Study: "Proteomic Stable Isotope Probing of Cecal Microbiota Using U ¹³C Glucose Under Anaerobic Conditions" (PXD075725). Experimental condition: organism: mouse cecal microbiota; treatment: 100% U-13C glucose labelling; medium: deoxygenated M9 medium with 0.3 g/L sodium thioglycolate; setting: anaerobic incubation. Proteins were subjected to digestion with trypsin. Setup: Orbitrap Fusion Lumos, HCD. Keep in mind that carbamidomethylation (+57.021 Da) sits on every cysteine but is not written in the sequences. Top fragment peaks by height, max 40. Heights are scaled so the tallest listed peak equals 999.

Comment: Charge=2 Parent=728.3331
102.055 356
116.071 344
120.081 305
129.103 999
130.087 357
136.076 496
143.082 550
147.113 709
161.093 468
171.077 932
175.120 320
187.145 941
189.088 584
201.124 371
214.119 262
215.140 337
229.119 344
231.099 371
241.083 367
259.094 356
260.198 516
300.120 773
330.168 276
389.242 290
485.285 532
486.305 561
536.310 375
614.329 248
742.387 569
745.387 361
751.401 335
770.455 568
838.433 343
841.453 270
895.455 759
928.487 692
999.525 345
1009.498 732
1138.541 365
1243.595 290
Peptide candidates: {"STEENGSNTFELK": 0.99}
Mods: none
Calculated monoisotopic mass: 1454.6525 Da
Share of listed intensity explained: 54%
Cleavages seen: 10 of 12
Residues whose order the peaks leave open: S1-T2, N8-T9
Identified fragments: imm(E) = 102.055 | imm(F) = 120.081 | y1-H2O = 129.103 | y1-NH3 = 130.087 | y1 = 147.113 | a2 = 161.093 | b2-H2O = 171.077 | b2 = 189.088 | int(TE) = 231.099 | int(EE-H2O) = 241.083 | int(EE) = 259.094 | y2 = 260.198 | b3-H2O = 300.120 | y3 = 389.242 | y4 = 536.310 | y6 = 751.401 | y7 = 838.433 | y8 = 895.455 | y9 = 1009.498 | y10 = 1138.541